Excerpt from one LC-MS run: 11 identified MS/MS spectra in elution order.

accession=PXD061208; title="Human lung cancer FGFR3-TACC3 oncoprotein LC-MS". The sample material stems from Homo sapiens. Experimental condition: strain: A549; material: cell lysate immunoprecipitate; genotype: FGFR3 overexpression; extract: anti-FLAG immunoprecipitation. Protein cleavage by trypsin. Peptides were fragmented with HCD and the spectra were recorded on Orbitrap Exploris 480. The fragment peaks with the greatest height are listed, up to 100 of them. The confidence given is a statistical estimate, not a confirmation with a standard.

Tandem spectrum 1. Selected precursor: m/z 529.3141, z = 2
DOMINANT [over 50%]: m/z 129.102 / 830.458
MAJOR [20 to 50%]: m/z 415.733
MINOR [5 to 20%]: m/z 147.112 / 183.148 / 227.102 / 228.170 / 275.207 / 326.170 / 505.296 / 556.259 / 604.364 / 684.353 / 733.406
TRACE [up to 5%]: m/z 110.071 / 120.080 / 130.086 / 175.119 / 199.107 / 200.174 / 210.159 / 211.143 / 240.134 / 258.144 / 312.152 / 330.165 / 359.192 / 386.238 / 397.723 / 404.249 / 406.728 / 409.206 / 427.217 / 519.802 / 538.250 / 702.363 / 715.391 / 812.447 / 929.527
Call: KVPEVTEKK 99%
Mods: none; Calculated monoisotopic mass: 1056.6179 Da; Precursor error: -4.0 ppm; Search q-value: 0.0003
Ion assignments: y1-18 (129.10) | y7 (830.46) | y7(2+) (415.73) | int. PE (227.10) | b2 (228.17) | y5 (604.36) | int. PEVTE (556.26) | int. PEVTEK (684.35) | int. VPE (326.17) | y2 (275.21) | y1 (147.11) | y4 (505.30) | y6 (733.41) | y8 (929.53) | b2-18 (210.16) | int. PE-28 (199.11) | y7-18 (812.45) | y1-17 (130.09) | int. PEVT (427.22) | int. EK-18 (240.13) | b2-17 (211.14) | int. TEK (359.19) | y3 (404.25) | y7-18(2+) (406.73) | a2 (200.17) | int. EK (258.14) | y3-18 (386.24) | y6-18 (715.39) | int. EVT-18 (312.15) | int. EVT (330.17)

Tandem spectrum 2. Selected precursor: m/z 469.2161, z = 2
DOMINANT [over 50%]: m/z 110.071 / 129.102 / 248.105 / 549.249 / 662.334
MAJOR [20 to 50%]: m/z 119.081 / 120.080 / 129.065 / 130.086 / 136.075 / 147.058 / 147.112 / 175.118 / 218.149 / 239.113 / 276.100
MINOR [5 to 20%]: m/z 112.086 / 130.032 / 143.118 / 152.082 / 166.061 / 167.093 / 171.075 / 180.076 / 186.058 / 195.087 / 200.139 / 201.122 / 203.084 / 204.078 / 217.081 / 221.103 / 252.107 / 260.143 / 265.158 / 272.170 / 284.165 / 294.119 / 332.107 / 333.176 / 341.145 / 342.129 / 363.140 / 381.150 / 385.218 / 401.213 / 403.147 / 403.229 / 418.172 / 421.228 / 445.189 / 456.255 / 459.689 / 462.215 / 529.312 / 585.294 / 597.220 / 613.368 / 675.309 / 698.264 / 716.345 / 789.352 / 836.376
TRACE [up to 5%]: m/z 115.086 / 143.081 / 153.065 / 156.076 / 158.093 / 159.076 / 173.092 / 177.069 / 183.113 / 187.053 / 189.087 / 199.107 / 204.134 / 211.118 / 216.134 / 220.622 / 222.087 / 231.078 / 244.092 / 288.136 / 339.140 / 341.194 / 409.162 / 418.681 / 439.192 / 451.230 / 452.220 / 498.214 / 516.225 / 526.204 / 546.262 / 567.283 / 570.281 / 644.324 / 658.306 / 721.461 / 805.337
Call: TC[+71.0371]LSEDAK 90%
Ion assignments: y1-18 (129.10) | y6 (662.33) | a2 (248.11) | y5 (549.25) | y2 (218.15) | y1 (147.11) | b2 (276.10) | y1-17 (130.09) | y3 (333.18) | int. SED (332.11) | y7 (836.38) | int. SEDA (403.15) | y2-17 (201.12) | y2-18 (200.14) | y4 (462.22) | y4-17 (445.19) | y6-18 (644.32)

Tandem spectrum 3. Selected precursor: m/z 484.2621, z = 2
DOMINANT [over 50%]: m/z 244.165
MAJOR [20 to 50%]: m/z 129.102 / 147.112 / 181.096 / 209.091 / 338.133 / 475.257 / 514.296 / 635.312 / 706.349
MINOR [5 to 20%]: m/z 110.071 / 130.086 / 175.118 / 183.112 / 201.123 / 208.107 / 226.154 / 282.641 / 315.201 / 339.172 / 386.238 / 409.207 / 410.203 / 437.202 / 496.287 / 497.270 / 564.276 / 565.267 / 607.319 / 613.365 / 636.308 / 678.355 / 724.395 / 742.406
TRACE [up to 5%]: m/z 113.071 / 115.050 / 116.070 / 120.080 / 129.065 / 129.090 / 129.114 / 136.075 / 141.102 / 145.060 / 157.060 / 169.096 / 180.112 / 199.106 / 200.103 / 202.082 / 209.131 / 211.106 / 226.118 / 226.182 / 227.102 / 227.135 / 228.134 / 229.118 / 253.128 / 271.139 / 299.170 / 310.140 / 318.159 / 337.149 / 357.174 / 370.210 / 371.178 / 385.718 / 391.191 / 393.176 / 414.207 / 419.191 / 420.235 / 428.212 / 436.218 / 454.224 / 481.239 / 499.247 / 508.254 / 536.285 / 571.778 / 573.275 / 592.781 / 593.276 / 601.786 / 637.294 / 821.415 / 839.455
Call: QPEVQAAPK 99%
Mods: none; Calculated monoisotopic mass: 966.5134 Da; Precursor error: -3.9 ppm; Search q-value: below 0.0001
Ion assignments: y2 (244.17) | prec-18(2+) (475.26) | b7-18 (706.35) | b2-17 (209.09) | b6-18 (635.31) | b3-17 (338.13) | y1 (147.11) | y1-18 (129.10) | y5 (514.30) | y4 (386.24) | y2-18 (226.15) | y3 (315.20) | y7 (742.41) | y5-17 (497.27) | b2-18 (208.11) | y6 (613.37) | b5-18 (564.28) | y7-18 (724.40) | y1-17 (130.09) | b4-17 (437.20) | int. EV-28 (201.12) | int. QA (200.10) | int. QAA (271.14) | y8(2+) (420.24) | b4-18 (436.22) | int. EVQA (428.21) | b4 (454.22) | b2 (226.12) | b8 (821.42) | int. VQ (228.13) | int. EVQ (357.17) | int. VQA (299.17) | b3-18 (337.15) | int. EV-18 (211.11) | int. AP (169.10) | int. EV (229.12) | int. VQAA (370.21) | int. AP-28 (141.10) | int. PE (227.10) | y8 (839.46) | int. PE-28 (199.11)

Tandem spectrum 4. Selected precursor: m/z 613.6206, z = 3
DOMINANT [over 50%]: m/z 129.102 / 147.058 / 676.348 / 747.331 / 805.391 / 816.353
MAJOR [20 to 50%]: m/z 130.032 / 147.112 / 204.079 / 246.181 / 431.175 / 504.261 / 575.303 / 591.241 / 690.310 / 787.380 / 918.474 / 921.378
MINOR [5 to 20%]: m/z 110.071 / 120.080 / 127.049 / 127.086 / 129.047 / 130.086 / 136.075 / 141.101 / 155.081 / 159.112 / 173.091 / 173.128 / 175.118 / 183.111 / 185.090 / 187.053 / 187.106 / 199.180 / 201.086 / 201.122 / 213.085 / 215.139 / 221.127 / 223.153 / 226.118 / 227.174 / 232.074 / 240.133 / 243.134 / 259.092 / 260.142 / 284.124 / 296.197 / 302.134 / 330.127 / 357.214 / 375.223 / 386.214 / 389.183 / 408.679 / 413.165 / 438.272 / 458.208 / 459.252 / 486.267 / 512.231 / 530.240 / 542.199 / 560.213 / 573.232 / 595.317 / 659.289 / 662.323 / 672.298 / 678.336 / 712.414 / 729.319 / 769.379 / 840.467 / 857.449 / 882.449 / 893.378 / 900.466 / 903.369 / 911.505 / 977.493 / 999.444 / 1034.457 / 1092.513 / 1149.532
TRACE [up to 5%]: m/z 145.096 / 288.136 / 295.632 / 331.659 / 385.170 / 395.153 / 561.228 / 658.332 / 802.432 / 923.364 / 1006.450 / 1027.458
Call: KMEDSVGC[+71.0371]LETAEEVK 90%
Ion assignments: y6 (676.35) | y7 (805.39) | b7 (747.33) | y1-18 (129.10) | y8 (918.47) | y1 (147.11) | b8 (921.38) | y5 (575.30) | y7-18 (787.38) | b5 (591.24) | y2 (246.18) | b6 (690.31) | int. EDSV (431.18) | int. GC[+71.0371]-28 (204.08) | y4 (504.26) | y1-17 (130.09) | b5-18 (573.23) | y3 (375.22) | int. AEE (330.13) | y3-18 (357.21) | b7-18 (729.32) | int. EE (259.09) | b9 (1034.46) | b6-18 (672.30) | int. AE (201.09) | int. LE (243.13) | int. LE-28 (215.14) | int. DSV (302.13) | b2 (260.14) | int. TA (173.09) | int. GC[+71.0371] (232.07) | int. DSV-18 (284.12) | int. TA-18 (155.08) | b8-18 (903.37) | y10 (1149.53) | y8-18 (900.47) | int. SV-28 (159.11) | a8 (893.38) | b3 (389.18) | int. SV (187.11) | y9 (1092.51) | b12-18(2+) (659.29) | int. TA-28 (145.10) | int. C[+71.0371]L (288.14) | y6-18 (658.33)

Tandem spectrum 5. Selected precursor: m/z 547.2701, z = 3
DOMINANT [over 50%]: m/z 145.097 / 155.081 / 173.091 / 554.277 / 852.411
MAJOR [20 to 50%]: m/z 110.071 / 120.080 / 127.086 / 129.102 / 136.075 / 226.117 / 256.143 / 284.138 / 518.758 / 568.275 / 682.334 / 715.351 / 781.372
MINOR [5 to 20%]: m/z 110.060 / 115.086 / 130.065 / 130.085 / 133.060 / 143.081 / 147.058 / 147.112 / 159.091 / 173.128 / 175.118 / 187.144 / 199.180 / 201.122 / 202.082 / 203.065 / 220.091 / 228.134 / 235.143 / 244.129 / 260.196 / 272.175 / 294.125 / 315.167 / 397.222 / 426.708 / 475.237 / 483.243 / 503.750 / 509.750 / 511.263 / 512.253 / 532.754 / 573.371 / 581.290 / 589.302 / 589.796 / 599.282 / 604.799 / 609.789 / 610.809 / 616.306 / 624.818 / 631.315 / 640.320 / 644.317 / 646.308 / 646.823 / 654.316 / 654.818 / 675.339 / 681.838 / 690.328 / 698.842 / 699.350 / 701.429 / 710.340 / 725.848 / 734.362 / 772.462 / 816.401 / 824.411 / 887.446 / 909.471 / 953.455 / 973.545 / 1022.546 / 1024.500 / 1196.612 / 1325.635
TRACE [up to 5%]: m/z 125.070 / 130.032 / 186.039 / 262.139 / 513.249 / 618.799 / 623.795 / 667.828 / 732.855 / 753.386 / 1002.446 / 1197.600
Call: ATAAEC[+71.0371]LRHPWLNS 90%
Ion assignments: a2 (145.10) | b2 (173.09) | b2-18 (155.08) | b3-18 (226.12) | H immonium (110.07) | y2-17 (203.07) | y5 (616.31) | int. PWL (397.22) | int. PWLN (511.26) | b9 (1024.50) | y12(2+) (734.36) | y2 (220.09) | y5-17 (599.28) | y12-17(2+) (725.85) | y2-18 (202.08) | b3 (244.13) | y11-17(2+) (690.33) | W immonium (159.09) | y11(2+) 13C (699.35) | y7 (909.47) | y11(2+) (698.84) | b8 (887.45) | y9-18(2+) (589.80) | y10-17(2+) (654.82) | b4 (315.17) | b11(2+) (654.32) | b9-18(2+) (503.75) | y8 (1022.55) | y10 (1325.64) | y9 (1196.61)

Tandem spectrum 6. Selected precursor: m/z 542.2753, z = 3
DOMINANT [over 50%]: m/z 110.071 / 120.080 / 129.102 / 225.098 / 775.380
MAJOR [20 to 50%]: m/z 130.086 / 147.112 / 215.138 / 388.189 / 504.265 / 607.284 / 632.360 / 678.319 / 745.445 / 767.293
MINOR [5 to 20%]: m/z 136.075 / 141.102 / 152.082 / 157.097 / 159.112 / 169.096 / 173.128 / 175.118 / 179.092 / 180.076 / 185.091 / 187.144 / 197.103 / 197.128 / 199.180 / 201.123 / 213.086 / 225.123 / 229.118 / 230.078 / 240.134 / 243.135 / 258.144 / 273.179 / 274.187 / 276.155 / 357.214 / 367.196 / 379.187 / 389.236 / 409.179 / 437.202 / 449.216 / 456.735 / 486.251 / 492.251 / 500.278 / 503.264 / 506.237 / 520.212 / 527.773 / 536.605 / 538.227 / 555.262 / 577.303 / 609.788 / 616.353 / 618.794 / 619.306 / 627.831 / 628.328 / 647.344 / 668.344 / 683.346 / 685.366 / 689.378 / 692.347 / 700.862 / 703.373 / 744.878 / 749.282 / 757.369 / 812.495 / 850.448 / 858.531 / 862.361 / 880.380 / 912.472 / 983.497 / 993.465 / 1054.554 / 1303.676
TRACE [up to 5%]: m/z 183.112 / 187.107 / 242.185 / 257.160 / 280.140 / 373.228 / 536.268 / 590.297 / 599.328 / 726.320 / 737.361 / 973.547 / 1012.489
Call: M[+15.9949]KLNISFPATGC[+71.0371]QK 90%
Ion assignments: F immonium (120.08) | y1-18 (129.10) | y7 (775.38) | y1 (147.11) | y5 (607.28) | y1-17 (130.09) | y7(2+) (388.19) | y6 (678.32) | y2-17 (258.14) | b6 (703.37) | y7-18(2+) (379.19) | prec-17(3+) (536.61) | b5 (616.35) | b4 (503.26) | y4 (506.24) | b6-18 (685.37) | y7-18 (757.37) | y11(2+) (618.79) | y3 (449.22) | y11-18(2+) (609.79) | b4-18(2+) (243.14) | b7 (850.45) | prec-18(3+) (536.27) | b5-17 (599.33) | y2-18 (257.16)

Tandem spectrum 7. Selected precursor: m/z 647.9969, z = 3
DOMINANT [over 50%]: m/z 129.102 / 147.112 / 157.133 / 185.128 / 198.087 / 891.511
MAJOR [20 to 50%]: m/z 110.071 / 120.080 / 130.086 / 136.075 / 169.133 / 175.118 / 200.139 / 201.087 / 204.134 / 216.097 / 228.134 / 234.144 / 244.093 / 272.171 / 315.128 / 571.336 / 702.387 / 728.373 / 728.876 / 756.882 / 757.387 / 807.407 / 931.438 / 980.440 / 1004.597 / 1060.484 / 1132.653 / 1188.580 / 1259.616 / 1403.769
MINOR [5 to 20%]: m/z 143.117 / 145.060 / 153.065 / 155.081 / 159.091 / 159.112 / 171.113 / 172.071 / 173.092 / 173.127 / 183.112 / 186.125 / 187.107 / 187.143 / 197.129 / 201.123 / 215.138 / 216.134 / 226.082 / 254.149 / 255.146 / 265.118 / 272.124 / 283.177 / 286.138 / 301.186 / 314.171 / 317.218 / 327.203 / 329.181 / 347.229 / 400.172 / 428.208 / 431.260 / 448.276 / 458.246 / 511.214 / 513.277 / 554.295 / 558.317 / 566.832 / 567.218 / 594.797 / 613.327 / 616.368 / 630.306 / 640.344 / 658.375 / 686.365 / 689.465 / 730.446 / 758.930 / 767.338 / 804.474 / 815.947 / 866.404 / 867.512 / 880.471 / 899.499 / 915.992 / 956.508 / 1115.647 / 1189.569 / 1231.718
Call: GSAITGPVAKEC[+71.0371]ADLWPR 90%
Ion assignments: b3-18 (198.09) | y8 (1060.48) | y14(2+) (807.41) | b3 (216.10) | y10 (1259.62) | y9 (1188.58) | y4 (571.34) | y13(2+) 13C (757.39) | y7 (931.44) | y2 (272.17) | y13(2+) (756.88) | y1 (175.12) | y12(2+) 13C (728.88) | y12(2+) (728.37) | y10(2+) (630.31) | a4 (301.19) | y3 (458.25) | y5 (686.37) | int. GPV (254.15) | b4 (329.18) | y9(2+) (594.80) | y2-17 (255.15) | W immonium (159.09) | b2 (145.06)
Apparently also in the isolation window: IAENLGDVQISDKITISK, charge 3, m/z 648.69; its peaks: y1 (147.11) | b2 (185.13) | y2 (234.14) | b3 (314.17) | y3 (347.23) | y4 (448.28) | y7 (804.47) | y8 (891.51) | y9 (1004.60) | y10 (1132.65) | y11 (1231.72) | y13 (1403.77)

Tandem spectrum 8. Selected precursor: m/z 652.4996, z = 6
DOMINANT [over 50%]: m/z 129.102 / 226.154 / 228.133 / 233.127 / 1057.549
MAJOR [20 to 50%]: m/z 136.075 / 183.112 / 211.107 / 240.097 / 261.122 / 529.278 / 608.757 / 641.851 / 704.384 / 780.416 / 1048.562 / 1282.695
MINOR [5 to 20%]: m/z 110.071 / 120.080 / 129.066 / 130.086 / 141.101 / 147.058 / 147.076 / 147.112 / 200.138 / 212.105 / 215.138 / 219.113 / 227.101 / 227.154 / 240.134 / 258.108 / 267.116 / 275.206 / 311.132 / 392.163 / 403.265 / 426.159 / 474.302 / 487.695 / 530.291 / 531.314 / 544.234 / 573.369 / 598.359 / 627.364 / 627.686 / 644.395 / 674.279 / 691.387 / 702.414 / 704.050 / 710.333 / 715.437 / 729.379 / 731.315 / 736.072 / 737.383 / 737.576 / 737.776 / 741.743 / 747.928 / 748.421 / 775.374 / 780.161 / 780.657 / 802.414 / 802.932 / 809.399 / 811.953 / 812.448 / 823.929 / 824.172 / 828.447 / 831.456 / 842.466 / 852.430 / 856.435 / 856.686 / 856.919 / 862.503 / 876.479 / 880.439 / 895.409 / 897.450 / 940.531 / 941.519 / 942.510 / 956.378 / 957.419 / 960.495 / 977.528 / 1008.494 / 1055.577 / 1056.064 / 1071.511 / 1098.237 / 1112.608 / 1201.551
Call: INPYMSSPC[+71.0371]HIEMILTEKEQIVPKPEEEVAQKK 90%
Ion assignments: y1-18 (129.10) | y9 (1057.55) | b2 (228.13) | y9(2+) (529.28) | y11(2+) (641.85) | y11 (1282.70) | Y immonium (136.08) | y18(3+) 13C (704.38) | b2-17 (211.11) | y1 (147.11) | y4 (474.30) | y18(3+) (704.05) | H immonium (110.07) | a2 (200.14) | y19(3+) (741.74) | y15(2+) (876.48) | y1-17 (130.09) | y18(2+) (1055.58) | y7 (831.46) | y2 (275.21) | y12(2+) (691.39) | y14(2+) 13C (812.45) | int. PYM (392.16) | y5 (573.37) | y16(2+) (940.53) | int. PKPEEE (710.33) | y14(2+) (811.95) | y6 (702.41) | y8 (960.50) | y13(2+) (747.93) | y3 (403.27) | b18-17(2+) (1071.51)
Apparently also in the isolation window: EQADFALEALAK, charge 2, m/z 653.34; its peaks: b2 (258.11) | y5 (531.31) | y6 (644.40) | y7 (715.44) | y8 (862.50) | y9 (977.53) | y10 (1048.56)

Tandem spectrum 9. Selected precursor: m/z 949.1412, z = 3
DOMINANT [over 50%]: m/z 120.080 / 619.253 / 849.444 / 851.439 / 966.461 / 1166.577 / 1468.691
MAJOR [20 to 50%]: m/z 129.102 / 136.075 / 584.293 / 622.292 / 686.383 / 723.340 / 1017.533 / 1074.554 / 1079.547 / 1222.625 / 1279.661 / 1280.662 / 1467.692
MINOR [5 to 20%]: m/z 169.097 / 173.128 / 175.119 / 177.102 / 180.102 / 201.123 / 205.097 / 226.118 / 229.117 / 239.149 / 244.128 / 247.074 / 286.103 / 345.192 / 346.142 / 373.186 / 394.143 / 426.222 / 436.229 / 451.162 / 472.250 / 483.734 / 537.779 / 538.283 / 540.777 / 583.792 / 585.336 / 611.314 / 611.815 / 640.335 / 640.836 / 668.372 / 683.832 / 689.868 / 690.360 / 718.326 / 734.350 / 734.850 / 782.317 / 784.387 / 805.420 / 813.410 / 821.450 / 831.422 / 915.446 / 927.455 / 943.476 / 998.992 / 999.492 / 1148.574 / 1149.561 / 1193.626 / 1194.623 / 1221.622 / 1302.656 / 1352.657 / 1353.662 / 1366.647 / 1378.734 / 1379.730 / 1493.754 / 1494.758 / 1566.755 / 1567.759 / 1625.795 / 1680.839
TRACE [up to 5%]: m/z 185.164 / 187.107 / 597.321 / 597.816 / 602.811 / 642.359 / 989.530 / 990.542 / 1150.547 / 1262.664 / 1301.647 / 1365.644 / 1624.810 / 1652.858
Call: VRTDITYPAGFMDVISIDKTGENFR 99%
Mods: none; Calculated monoisotopic mass: 2844.4116 Da; Precursor error: -3.5 ppm; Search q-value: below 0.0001
Ion assignments: b7 (849.44) | y10 (1166.58) | y7 (851.44) | y8 (966.46) | b2-17(2+) (120.08) | b13 13C (1468.69) | int. PAGFMD (619.25) | y11 13C (1280.66) | y6 (723.34) | y11 (1279.66) | b10 (1074.55) | b13 (1467.69) | y9 (1079.55) | y5 (622.29) | Y immonium (136.08) | b9 (1017.53) | b11 13C (1222.63) | y10(2+) 13C (584.29) | b6 (686.38) | y10(2+) (583.79) | b11 (1221.62) | b14 13C (1567.76) | int. PAG (226.12) | b4 (472.25) | y13 13C (1494.76) | b13(2+) 13C (734.85) | y11(2+) 13C (640.84) | int. IS (201.12) | y1 (175.12) | y11(2+) (640.34) | a7 (821.45) | y13 (1493.75) | b11(2+) 13C (611.82) | b5 (585.34) | b14 (1566.76) | y7(2+) (426.22) | y12 13C (1379.73) | b13(2+) (734.35) | y3 (436.23) | b11(2+) (611.31) | int. MD (247.07) | int. DI (229.12) | int. GFMD (451.16) | int. FMD (394.14) | int. IS-28 (173.13) | b10(2+) 13C (538.28) | int. DK (244.13) | y12 (1378.73) | a11 13C (1194.62) | y8(2+) (483.73) | int. PA (169.10) | b2-17 (239.15) | b12 13C (1353.66) | y12(2+) (689.87) | b6-18 (668.37) | b10(2+) (537.78) | a11 (1193.63) | int. GF (205.10) | y10-18 (1148.57) | int. PAGF (373.19) | int. GF-28 (177.10) | b12 (1352.66) | int. MDV (346.14) | y18(2+) (998.99) | y14 (1624.81)

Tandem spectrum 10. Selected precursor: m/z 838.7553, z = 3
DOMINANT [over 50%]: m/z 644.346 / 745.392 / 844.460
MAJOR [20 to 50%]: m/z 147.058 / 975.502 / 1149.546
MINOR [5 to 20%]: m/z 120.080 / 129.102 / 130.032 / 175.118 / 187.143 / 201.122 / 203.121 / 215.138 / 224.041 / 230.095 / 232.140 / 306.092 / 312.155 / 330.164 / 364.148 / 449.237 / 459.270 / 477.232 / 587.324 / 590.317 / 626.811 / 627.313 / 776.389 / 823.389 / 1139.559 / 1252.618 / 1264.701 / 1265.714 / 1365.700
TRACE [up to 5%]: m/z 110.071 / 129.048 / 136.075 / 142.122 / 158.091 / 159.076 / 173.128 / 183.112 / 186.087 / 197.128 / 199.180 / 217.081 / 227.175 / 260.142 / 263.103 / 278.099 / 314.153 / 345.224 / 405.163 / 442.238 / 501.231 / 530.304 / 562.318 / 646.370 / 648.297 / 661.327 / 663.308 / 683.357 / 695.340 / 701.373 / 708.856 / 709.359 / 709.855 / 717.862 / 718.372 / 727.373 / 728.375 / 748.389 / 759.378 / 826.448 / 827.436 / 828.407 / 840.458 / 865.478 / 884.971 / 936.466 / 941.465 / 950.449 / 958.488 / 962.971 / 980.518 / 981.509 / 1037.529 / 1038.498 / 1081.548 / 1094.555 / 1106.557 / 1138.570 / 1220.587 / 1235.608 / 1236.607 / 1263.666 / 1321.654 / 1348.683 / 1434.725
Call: ITDFIKFDTGNLC[+71.0371]MVTGGANLGR 90%
Ion assignments: y8 (745.39) | y7 (644.35) | y9 (844.46) | y10 (975.50) | y11 (1149.55) | y6 (587.32) | F immonium (120.08) | b4 (477.23) | b2 (215.14) | b11 (1252.62) | a2 (187.14) | b12 (1365.70) | b3 (330.16) | y1 (175.12) | a4 (449.24) | y2 (232.14) | b5 (590.32) | y7-17 (627.31) | int. C[+71.0371]M (306.09) | int. VT (201.12) | y4 (459.27) | b11(2+) (626.81) | b3-18 (312.16) | int. TDF (364.15) | int. VT-28 (173.13) | b12(2+) (683.36) | y5 (530.30) | b7 (865.48) | y1-17 (158.09) | int. C[+71.0371]MV (405.16) | y3 (345.22) | b12-17 (1348.68) | int. AN (186.09) | b9 (1081.55) | b10 (1138.57) | a5 (562.32) | int. TD (217.08) | int. C[+71.0371]M-28 (278.10) | y9-18 (826.45) | b2-18 (197.13) | int. DF (263.10) | y4-17 (442.24) | y9-17 (827.44) | int. VT-18 (183.11) | y18(2+) (962.97) | int. TG (159.08)

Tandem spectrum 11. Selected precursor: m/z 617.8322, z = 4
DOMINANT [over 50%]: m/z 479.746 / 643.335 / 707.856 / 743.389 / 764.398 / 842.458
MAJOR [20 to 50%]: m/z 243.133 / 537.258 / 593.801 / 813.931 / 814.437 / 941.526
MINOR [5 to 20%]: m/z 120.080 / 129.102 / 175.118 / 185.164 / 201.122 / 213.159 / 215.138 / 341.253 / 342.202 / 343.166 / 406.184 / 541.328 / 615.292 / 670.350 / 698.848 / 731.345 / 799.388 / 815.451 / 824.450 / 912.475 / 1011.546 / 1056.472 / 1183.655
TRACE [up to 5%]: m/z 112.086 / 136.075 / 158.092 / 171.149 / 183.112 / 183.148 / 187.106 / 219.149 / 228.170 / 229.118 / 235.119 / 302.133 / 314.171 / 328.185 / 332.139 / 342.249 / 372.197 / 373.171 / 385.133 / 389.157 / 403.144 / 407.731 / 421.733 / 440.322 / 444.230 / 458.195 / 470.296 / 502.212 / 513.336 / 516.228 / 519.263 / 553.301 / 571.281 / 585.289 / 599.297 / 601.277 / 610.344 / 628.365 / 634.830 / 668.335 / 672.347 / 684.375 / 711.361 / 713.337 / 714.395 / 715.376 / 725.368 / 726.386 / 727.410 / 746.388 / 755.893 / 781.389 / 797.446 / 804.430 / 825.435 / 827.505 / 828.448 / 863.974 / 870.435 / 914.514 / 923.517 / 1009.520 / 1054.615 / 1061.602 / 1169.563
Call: KVIEASDVVLEVLDARDPLGC[+71.0371]R 90%
Ion assignments: y12(2+) (707.86) | y13(2+) (764.40) | y8(2+) (479.75) | y11(2+) (643.34) | b8 (842.46) | b7 (743.39) | b9 (941.53) | y10(2+) (593.80) | y9(2+) (537.26) | y14(2+) 13C (814.44) | int. IE (243.13) | y14(2+) (813.93) | y12-18(2+) (698.85) | y1 (175.12) | int. VI-28 (185.16) | int. IE-28 (215.14) | int. VI (213.16) | y3 (406.18) | int. VIE (342.20) | b3 (341.25) | int. EV-28 (201.12) | b5 (541.33) | y6 (731.35) | b11 (1183.66) | b8-18 (824.45) | b6 (628.37) | b4 (470.30) | b10 (1054.62) | int. EV (229.12) | b8(2+) (421.73) | y3-17 (389.16) | y10-17 (1169.56) | y5-17 (599.30) | y4 (519.26) | y7(2+) (444.23) | b9-18 (923.52) | y2-17 (332.14) | int. ASDV (373.17) | b8-17 (825.44) | R-17 immonium (112.09) | int. DARD (458.20) | int. EASD (403.14) | b2 (228.17) | y1-17 (158.09) | y10-17(2+) (585.29) | int. IEA (314.17) | a5 (513.34) | b7(2+) (372.20) | y6-18 (713.34) | int. SDV (302.13) | int. VLD (328.19)